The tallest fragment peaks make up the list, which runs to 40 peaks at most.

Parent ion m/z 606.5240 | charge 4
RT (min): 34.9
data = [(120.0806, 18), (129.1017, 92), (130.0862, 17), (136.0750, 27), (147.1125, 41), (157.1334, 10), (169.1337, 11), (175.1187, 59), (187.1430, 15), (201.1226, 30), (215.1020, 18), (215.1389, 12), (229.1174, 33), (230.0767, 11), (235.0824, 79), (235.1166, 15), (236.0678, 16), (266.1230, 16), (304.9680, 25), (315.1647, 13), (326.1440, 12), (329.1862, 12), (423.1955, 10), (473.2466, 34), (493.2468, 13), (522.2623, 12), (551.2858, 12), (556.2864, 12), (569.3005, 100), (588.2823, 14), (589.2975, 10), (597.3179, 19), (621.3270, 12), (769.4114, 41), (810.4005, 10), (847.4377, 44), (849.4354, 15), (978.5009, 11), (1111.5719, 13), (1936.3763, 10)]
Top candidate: TSHPVVIDM[Oxidation]PEHNPGQM[Oxidation]GGTMR (leaning, 70%); TSHPVVIDMPEHNPGQM[Oxidation]GGTM[Oxidation]R (doubtful, 15%); TSHPVVIDM[Oxidation]PEHNPGQMGGTM[Oxidation]R (doubtful, 5%)
These differ only in where the modification sits.
Source protein: CTP synthase 1 (Ctps1, P70698)
Peak identities (best match): y1 at 175.1187 | b3 at 326.1440 | b4 at 423.1955 | b5 at 522.2623 | b6 at 621.3270 | b8 at 849.4354

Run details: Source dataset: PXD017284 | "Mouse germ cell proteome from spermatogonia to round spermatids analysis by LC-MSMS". The origin of the sample is Mus musculus. Proteins were cut into peptides with trypsin. Note that the data were acquired on Q Exactive HF with HCD fragmentation.